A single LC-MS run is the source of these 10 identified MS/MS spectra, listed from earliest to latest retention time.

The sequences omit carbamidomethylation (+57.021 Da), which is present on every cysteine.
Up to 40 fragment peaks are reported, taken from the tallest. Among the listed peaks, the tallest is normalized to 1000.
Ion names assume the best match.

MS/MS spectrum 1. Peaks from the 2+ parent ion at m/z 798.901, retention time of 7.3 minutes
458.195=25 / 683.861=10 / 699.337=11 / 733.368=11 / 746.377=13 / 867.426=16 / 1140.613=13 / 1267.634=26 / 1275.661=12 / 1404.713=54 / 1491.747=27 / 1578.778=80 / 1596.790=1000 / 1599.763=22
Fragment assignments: 1596.790 = precursor | 1404.713 = b13 | 1491.747 = b14 | 1267.634 = y12 | 458.195 = y4 | 867.426 = y8 | 746.377 = b14 2+ | 699.337 = y6
Plausible peptides:
1. ETVTGNKPAQIHQSS (prob. 90%)
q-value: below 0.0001; Species: Akkermansia muciniphila

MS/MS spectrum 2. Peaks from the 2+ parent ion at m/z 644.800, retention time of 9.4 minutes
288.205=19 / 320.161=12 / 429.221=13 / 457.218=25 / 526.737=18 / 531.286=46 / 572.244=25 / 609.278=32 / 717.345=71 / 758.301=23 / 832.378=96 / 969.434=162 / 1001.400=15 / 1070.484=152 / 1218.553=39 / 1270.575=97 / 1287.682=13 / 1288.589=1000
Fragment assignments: 1288.589 = precursor | 969.434 = y8 | 1070.484 = y9 | 832.378 = y7 | 717.345 = y6 | 531.286 = y4 | 609.278 = y10 2+ | 457.218 = b4 | 572.244 = b5 | 758.301 = b7 | 288.205 = y2 | 526.737 = y9-H2O 2+ | 1001.400 = b9 | 429.221 = a4 | 320.161 = b3
Plausible peptides:
1. AFTHDADNELR (prob. 99%)
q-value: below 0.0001; Species: Akkermansia muciniphila

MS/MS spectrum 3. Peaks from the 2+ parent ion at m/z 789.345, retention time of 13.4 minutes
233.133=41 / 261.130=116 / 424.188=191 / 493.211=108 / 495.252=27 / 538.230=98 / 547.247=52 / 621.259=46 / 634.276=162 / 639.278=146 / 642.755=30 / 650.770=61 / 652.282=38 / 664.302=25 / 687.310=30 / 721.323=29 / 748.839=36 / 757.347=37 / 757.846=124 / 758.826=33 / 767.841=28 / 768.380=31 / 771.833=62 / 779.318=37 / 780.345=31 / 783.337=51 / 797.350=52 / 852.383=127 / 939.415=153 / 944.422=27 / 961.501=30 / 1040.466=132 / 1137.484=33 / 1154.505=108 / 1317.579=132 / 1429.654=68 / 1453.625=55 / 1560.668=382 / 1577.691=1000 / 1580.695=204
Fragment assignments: 1577.691 = precursor | 424.188 = b3 | 634.276 = y5 | 939.415 = y8 | 639.278 = b5 | 1040.466 = y9 | 1317.579 = y11 | 852.383 = y7 | 261.130 = b2 | 1154.505 = y10 | 538.230 = b4 | 650.770 = y11-NH3 2+ | 797.350 = b7 | 547.247 = y4 | 621.259 = b5-H2O | 233.133 = a2 | 757.347 = precursor-CH4SO 2+ | 1137.484 = y10-NH3 | 780.345 = precursor-H2O 2+ | 944.422 = b8
Plausible peptides:
1. M[Oxidation]LYNTSAFSEQDR (prob. 99%)
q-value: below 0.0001; Species: Akkermansia muciniphila

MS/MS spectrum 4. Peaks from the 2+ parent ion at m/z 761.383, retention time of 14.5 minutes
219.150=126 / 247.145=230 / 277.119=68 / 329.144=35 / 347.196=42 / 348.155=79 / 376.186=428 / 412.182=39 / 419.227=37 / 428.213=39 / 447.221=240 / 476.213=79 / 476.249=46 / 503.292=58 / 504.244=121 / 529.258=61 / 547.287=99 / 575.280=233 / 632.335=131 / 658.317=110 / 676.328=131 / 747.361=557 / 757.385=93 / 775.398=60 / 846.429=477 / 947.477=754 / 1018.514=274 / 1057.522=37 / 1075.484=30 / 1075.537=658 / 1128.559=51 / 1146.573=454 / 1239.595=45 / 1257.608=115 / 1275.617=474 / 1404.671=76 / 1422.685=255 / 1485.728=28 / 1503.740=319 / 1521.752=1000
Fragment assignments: 1521.752 = precursor | 947.477 = y8 | 1075.537 = y10 | 747.361 = y6 | 846.429 = y7 | 1275.617 = y12 | 1146.573 = y11 | 376.186 = b3 | 1018.514 = y9 | 1422.685 = y13 | 447.221 = b4 | 575.280 = b6 | 247.145 = b2 | 632.335 = y5 | 676.328 = b7 | 219.150 = a2 | 504.244 = b5 | 1257.608 = y12-H2O | 658.317 = b7-H2O | 547.287 = a6 | 757.385 = b8-H2O | 348.155 = internal FEA | 1404.671 = y13-H2O | 277.119 = internal FE | 775.398 = b8 | 503.292 = y4 | 1128.559 = y11-H2O | 476.249 = a5 | 1057.522 = y10-H2O | 419.227 = a4 | 329.144 = internal EAGA
Plausible peptides:
1. VFEAGATVDENTLR (prob. 90%)
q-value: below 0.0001; Species: Akkermansia muciniphila

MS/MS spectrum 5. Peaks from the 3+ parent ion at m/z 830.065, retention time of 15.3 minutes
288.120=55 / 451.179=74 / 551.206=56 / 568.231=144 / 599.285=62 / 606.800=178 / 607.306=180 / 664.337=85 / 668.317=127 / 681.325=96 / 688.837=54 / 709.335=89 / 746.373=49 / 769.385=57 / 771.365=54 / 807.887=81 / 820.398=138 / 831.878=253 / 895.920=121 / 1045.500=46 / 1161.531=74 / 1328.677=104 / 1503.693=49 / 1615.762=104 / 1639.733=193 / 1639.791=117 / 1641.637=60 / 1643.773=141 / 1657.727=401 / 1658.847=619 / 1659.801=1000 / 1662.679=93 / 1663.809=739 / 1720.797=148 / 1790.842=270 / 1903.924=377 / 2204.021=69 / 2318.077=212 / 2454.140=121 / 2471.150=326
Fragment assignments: 1903.924 = y16 | 1790.842 = y15 | 2318.077 = y20 | 568.231 = b6-NH3 | 895.920 = y15 2+ | 681.325 = b7-NH3 | 664.337 = y11 2+ | 1161.531 = b11 | 2204.021 = y19 | 599.285 = y10-NH3 2+ | 769.385 = b8 | 1045.500 = y18 2+
Plausible peptides:
1. AVNNGEIAYNDIHLSQM[Oxidation]AQEVR (prob. 90%)
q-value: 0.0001; Species: Akkermansia muciniphila

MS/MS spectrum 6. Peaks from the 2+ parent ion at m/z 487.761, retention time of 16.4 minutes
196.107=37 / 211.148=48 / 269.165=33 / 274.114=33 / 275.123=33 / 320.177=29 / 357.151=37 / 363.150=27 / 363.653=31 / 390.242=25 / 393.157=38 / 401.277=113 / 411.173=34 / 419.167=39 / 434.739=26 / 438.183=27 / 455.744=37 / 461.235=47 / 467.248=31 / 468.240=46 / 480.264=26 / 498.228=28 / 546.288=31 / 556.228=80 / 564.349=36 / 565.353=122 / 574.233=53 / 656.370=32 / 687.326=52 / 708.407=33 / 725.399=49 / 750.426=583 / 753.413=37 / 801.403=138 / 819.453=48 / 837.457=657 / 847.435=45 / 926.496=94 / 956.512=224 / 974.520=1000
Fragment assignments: 974.520 = precursor | 837.457 = y6 | 750.426 = y5 | 401.277 = y3 | 556.228 = b4-H2O | 574.233 = b4 | 687.326 = b5 | 819.453 = y6-H2O | 564.349 = y4 | 411.173 = b3
Plausible peptides:
1. HSWYLLR (prob. 99%)
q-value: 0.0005; Species: Akkermansia muciniphila

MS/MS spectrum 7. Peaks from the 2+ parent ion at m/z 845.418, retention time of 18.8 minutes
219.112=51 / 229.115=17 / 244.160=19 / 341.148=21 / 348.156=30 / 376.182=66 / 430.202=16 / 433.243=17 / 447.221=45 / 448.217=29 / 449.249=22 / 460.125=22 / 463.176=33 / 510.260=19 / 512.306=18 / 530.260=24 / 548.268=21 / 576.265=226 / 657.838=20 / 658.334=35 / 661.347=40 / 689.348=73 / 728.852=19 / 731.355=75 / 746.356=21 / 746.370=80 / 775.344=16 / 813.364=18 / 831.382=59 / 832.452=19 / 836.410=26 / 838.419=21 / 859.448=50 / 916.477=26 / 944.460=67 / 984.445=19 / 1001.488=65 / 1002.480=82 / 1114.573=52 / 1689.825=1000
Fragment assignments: 1689.825 = precursor | 576.265 = b5 | 746.370 = b7 | 731.355 = y14 2+ | 689.348 = b6 | 944.460 = y9 | 376.182 = b3 | 1001.488 = y10 | 831.382 = y8 | 1114.573 = y11 | 859.448 = b8 | 447.221 = b4 | 348.156 = internal FAE | 836.410 = precursor-H2O 2+ | 916.477 = b9 | 548.268 = a5 | 657.838 = y13 2+ | 984.445 = y10-NH3 | 813.364 = y8-H2O | 229.115 = b2
Plausible peptides:
1. DIFAELGLGGDDDKPK (prob. 99%)
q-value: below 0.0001; Species: Akkermansia muciniphila

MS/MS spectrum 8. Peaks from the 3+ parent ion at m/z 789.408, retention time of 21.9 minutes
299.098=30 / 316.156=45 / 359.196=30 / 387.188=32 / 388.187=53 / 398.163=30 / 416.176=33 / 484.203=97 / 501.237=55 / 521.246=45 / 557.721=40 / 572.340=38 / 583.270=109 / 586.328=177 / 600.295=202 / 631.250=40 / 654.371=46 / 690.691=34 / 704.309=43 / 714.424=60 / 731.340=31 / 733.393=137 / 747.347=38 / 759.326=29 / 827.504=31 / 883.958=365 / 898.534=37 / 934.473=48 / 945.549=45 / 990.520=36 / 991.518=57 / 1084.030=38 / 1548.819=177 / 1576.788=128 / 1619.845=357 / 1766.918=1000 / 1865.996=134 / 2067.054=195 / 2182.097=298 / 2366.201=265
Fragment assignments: 1766.918 = y15 | 883.958 = y15 2+ | 1619.845 = y14 | 2182.097 = y19 | 2366.201 = precursor | 600.295 = b6 | 2067.054 = y18 | 1548.819 = y13 | 586.328 = y5 | 1865.996 = y16 | 583.270 = b6-NH3 | 484.203 = b5-NH3 | 714.424 = y6 | 501.237 = b5 | 898.534 = y8 | 990.520 = y17 2+ | 416.176 = internal DSNV | 387.188 = b4 | 827.504 = y7
Plausible peptides:
1. ALDSNVFANEYMLALKPNVTR (prob. 85%)
2. ALDSNVFTNDFMLALKPNVTR (prob. 10%)
Different peptides fit this precursor.
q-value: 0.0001; Species: Akkermansia muciniphila

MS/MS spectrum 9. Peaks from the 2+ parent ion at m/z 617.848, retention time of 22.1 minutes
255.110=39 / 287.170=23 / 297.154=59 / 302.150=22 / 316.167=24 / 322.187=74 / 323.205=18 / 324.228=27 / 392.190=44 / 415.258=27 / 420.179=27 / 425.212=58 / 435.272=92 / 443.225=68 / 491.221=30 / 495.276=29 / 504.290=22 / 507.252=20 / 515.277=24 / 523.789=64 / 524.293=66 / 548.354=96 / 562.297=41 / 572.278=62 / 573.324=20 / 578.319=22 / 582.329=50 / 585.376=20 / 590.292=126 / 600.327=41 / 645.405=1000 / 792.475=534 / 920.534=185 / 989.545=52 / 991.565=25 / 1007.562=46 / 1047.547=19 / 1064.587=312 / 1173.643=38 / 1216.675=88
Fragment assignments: 645.405 = y5 | 792.475 = y6 | 1064.587 = y9 | 920.534 = y7 | 590.292 = b6 | 548.354 = y4 | 435.272 = y3 | 322.187 = y2 | 443.225 = b5 | 524.293 = y9-H2O 2+ 13C | 523.789 = y9-H2O 2+ | 572.278 = b6-H2O | 297.154 = b4-H2O | 425.212 = b5-H2O | 989.545 = y8-H2O | 582.329 = y10 2+ | 1007.562 = y8 | 562.297 = a6 | 495.276 = y8-H2O 2+ | 324.228 = internal PII | 504.290 = y8 2+ | 573.324 = y10-H2O 2+ | 1047.547 = y9-NH3 | 323.205 = y5 2+
Plausible peptides:
1. AVGSQFPIIFR (prob. 99%)
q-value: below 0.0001; Species: Akkermansia muciniphila

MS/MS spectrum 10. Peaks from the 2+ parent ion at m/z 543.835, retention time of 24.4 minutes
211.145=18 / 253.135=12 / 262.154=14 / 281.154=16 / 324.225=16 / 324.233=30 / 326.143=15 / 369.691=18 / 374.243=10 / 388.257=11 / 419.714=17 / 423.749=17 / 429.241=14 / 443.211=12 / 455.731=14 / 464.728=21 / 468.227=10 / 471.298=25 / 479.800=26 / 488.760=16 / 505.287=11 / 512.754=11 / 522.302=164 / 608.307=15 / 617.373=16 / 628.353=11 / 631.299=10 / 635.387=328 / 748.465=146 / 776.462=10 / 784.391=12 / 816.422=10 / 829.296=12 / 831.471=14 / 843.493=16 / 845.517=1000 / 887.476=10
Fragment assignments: 845.517 = y7 | 635.387 = y5 | 522.302 = y4 | 748.465 = y6 | 479.800 = y8 2+ | 471.298 = y8-NH3 2+ | 211.145 = internal IP | 324.225 = internal IPL | 617.373 = y5-H2O | 262.154 = y2 | 374.243 = internal LLF
Plausible peptides:
1. AGIPLLFISR (prob. 99%)
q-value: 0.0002; Species: Akkermansia muciniphila

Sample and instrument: Taxon: Akkermansia muciniphila ATCC BAA-835. Experimental condition: strain: ATCC BAA-835; treatment: monoculture; medium: BHI base medium; material: cell pellet; time: 24 h. Proteins were proteolysed with trypsin. Mass spectrometer: timsTOF Pro.